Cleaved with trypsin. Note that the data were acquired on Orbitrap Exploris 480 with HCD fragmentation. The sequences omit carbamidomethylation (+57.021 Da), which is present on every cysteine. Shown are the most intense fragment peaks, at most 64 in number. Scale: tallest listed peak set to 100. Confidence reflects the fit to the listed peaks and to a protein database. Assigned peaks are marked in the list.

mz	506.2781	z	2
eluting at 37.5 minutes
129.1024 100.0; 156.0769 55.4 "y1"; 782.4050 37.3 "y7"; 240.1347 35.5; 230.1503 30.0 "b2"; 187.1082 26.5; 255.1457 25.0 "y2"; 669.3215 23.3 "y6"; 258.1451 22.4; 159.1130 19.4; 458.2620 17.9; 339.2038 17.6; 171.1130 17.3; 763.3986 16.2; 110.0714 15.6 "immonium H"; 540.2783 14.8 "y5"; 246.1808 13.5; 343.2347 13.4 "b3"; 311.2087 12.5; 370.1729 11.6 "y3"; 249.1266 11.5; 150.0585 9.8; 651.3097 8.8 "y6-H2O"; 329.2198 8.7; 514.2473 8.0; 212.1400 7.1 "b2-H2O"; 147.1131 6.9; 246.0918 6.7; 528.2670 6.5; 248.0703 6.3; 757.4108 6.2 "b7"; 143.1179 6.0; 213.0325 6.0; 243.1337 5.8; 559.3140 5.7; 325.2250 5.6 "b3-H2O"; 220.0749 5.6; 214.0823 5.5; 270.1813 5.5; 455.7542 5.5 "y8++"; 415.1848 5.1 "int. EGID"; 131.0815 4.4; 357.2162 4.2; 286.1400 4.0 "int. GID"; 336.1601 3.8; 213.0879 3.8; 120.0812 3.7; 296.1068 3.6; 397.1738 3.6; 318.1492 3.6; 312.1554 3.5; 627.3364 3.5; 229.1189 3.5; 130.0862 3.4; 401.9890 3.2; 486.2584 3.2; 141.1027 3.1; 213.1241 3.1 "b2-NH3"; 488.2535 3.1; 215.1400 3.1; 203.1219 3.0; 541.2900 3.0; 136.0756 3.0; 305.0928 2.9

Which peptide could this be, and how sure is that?
- TKIEGIDVH: confident, 99%

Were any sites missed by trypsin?
1 skipped, after K2.

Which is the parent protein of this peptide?
Epoxide hydrolase (ephx5, A0A8M9QAE5), residues 142 to 150.

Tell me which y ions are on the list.
y1, y2, y3, y5, y6, y7 and y8.

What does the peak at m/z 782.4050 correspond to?
m/z 782.4050: y7, the last 7 residues (IEGIDVH), charge 1+.